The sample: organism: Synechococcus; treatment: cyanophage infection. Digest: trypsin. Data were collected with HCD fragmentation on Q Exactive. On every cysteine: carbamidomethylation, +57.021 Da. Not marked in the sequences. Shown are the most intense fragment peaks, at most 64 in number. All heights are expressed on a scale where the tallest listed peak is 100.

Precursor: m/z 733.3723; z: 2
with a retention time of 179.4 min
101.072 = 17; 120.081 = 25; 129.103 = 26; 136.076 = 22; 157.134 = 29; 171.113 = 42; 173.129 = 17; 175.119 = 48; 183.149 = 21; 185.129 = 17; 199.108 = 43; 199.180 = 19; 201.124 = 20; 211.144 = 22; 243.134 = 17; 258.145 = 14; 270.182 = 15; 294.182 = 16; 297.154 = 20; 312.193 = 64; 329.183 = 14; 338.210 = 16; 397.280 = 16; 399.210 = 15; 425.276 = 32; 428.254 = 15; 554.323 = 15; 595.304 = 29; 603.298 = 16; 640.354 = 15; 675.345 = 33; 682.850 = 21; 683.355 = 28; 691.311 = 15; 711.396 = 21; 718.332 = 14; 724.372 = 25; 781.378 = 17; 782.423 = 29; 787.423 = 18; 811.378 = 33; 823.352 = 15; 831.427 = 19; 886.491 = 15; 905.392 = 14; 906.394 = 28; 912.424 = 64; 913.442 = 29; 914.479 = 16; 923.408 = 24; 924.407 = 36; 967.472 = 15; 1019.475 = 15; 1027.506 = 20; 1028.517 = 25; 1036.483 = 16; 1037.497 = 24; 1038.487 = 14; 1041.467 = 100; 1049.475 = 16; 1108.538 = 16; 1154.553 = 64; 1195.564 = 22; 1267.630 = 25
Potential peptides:
1) TPLLETTDLFCR (prob. 0.99)
PTMs: only the fixed ones
Calculated mass: 1464.7283 Da
Error: +1.2 ppm
Share of listed intensity explained: 48%
Bond coverage: 8 of 11
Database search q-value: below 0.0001
Observed mass: 1464.730 Da
Marked peaks:
101.072 = 17 <n/a>; 120.081 = 25 <imm(F)>; 129.103 = 26 <n/a>; 136.076 = 22 <n/a>; 157.134 = 29 <n/a>; 171.113 = 42 <a2+>; 173.129 = 17 <n/a>; 175.119 = 48 <y1+>; 183.149 = 21 <internal PL-CO>; 185.129 = 17 <n/a>; 199.108 = 43 <b2+>; 199.180 = 19 <n/a>; 201.124 = 20 <n/a>; 211.144 = 22 <internal PL>; 243.134 = 17 <internal LE>; 258.145 = 14 <n/a>; 270.182 = 15 <n/a>; 294.182 = 16 <b3-H2O+>; 297.154 = 20 <n/a>; 312.193 = 64 <b3+>; 329.183 = 14 <n/a>; 338.210 = 16 <n/a>; 397.280 = 16 <a4+>; 399.210 = 15 <n/a>; 425.276 = 32 <b4+>; 428.254 = 15 <n/a>; 554.323 = 15 <b5+>; 595.304 = 29 <y4+>; 603.298 = 16 <n/a>; 640.354 = 15 <n/a>; 675.345 = 33 <n/a>; 682.850 = 21 <y11++>; 683.355 = 28 <y11++ iso1>; 691.311 = 15 <n/a>; 711.396 = 21 <n/a>; 718.332 = 14 <n/a>; 724.372 = 25 <precursor-H2O++>; 781.378 = 17 <n/a>; 782.423 = 29 <n/a>; 787.423 = 18 <n/a>; 811.378 = 33 <y6+>; 823.352 = 15 <n/a>; 831.427 = 19 <n/a>; 886.491 = 15 <n/a>; 905.392 = 14 <n/a>; 906.394 = 28 <n/a>; 912.424 = 64 <y7+>; 913.442 = 29 <n/a>; 914.479 = 16 <n/a>; 923.408 = 24 <n/a>; 924.407 = 36 <n/a>; 967.472 = 15 <n/a>; 1019.475 = 15 <n/a>; 1027.506 = 20 <n/a>; 1028.517 = 25 <n/a>; 1036.483 = 16 <n/a>; 1037.497 = 24 <n/a>; 1038.487 = 14 <n/a>; 1041.467 = 100 <y8+>; 1049.475 = 16 <n/a>; 1108.538 = 16 <n/a>; 1154.553 = 64 <y9+>; 1195.564 = 22 <n/a>; 1267.630 = 25 <y10+>